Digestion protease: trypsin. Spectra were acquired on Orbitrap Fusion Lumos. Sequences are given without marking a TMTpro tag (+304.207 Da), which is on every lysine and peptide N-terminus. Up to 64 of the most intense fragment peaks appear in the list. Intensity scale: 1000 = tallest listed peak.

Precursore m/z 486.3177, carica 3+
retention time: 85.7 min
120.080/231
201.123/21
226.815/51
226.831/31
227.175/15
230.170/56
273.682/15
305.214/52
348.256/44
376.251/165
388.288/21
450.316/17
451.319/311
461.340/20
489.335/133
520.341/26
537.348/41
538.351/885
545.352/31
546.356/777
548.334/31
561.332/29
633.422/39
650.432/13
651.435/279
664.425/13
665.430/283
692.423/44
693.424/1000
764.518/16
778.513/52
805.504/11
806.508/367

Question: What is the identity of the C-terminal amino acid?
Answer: K (lysine).

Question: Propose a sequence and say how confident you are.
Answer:
  AIGFLLSK (confidence 0.99)

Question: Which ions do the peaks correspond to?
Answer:
451.319  y1
538.351  y2
651.435  y3
764.518  y4
376.251  b1
489.335  b2
546.356  b3
693.424  b4
806.508  b5
520.341  y2-H2O
633.422  y3-H2O
348.256  a1
461.340  a2
665.430  a4
778.513  a5
201.123  internal LS
227.175  internal LL
120.080  immonium F
305.214  whole tag

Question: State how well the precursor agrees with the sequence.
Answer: Computed m/z 486.3176, giving +0.2 ppm error.

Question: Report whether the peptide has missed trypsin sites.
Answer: There are none.